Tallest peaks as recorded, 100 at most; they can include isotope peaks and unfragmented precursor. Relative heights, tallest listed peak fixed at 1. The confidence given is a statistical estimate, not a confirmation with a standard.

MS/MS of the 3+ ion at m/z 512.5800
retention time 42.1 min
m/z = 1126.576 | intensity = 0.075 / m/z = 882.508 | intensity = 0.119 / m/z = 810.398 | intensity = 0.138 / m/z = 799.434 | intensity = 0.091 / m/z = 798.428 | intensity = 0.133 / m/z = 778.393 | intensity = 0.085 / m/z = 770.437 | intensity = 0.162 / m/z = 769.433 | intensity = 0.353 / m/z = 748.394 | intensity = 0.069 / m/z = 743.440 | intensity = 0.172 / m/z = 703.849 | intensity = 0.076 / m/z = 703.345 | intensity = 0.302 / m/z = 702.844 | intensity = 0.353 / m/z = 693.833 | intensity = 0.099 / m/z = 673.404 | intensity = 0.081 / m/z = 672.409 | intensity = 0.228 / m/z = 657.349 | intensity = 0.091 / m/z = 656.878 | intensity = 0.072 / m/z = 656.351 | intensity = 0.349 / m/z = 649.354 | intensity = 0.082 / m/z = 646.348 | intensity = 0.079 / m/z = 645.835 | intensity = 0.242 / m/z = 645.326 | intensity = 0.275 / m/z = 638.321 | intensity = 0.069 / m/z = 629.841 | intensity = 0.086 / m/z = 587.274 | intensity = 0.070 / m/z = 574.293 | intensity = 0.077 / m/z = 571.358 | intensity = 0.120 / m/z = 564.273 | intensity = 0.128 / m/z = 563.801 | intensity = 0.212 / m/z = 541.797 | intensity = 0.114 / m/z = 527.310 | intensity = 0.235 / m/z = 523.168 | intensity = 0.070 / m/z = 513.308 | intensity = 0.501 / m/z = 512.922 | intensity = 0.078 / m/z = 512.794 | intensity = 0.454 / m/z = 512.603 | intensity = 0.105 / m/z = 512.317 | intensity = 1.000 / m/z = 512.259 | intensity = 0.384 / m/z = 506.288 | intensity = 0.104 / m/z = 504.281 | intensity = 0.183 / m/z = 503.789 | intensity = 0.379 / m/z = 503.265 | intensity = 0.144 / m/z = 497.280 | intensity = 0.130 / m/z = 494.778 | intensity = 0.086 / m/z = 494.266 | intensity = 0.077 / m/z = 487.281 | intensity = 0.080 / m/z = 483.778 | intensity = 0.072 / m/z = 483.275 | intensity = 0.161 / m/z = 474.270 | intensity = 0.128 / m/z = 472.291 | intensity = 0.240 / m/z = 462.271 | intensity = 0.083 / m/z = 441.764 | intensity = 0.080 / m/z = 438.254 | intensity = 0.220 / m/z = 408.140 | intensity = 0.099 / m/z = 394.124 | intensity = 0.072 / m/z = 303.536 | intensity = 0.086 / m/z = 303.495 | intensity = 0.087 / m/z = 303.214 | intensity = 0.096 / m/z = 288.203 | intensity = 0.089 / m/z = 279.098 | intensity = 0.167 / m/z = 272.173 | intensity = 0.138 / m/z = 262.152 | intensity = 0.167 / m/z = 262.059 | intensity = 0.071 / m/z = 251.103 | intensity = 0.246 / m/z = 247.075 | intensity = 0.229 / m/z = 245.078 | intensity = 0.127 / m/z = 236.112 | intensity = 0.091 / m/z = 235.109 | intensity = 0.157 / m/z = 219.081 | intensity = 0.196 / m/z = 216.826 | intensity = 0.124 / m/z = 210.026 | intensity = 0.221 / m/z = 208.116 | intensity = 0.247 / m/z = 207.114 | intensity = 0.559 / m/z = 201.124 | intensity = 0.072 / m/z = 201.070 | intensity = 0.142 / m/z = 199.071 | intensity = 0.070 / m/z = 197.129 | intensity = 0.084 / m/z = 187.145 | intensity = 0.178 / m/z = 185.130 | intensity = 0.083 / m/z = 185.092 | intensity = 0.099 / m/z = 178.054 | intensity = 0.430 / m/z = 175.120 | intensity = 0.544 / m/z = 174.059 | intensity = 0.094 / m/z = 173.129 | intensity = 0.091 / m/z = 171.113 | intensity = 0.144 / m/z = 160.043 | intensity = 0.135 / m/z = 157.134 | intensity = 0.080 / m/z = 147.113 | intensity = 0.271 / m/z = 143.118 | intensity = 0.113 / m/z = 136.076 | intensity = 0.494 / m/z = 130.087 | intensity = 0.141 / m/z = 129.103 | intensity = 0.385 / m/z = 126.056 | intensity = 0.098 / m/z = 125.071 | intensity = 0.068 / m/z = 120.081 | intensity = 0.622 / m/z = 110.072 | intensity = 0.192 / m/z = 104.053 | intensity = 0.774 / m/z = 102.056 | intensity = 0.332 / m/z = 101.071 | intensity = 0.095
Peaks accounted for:
- y1 +R, 175.120
- y2 +K, 303.214
- y4 +SH, 527.310
- y5 +E, 656.351
- y6 +L, 769.433
- y7 +L, 882.508
- y7++, 441.764
- y8++ +E, 506.288
- y9 +D, 1126.576
- y9++, 563.801
- y10++ +Y, 645.326
- y11++ +D, 702.844
- b2 +MD, 247.075
- y8-H2O++, 497.280
- y11-H2O++, 693.833
- a2, 219.081
- int DYD, 394.124
- int YDE, 408.140
- int DYDE, 523.168
- imm E, 102.056
- imm M, 104.053
- imm H, 110.072
- imm Y, 136.076
- y5 M+1, 657.349
- y11++ M+1, 703.345
- y11++ M+2, 703.849
- y6 M+1, 770.437
Candidate: MDYDELLESHKR (99%)
Formula: C65H102N18O23S
Error: +6.2 ppm
Backbone bonds with an ion: 10 of 11
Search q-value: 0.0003
Source protein: Glucose-1-phosphate adenylyltransferase (glgC, A0ABT6TEQ3)
Location: 133-144
Measured neutral mass: 1534.718 Da
Stretches of unproven order: S9-H10

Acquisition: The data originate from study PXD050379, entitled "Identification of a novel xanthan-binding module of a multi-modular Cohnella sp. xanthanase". Taxonomy: Cohnella sp. Peptides were produced with trypsin as the protease. Which instrument and fragmentation? Q Exactive HF and HCD.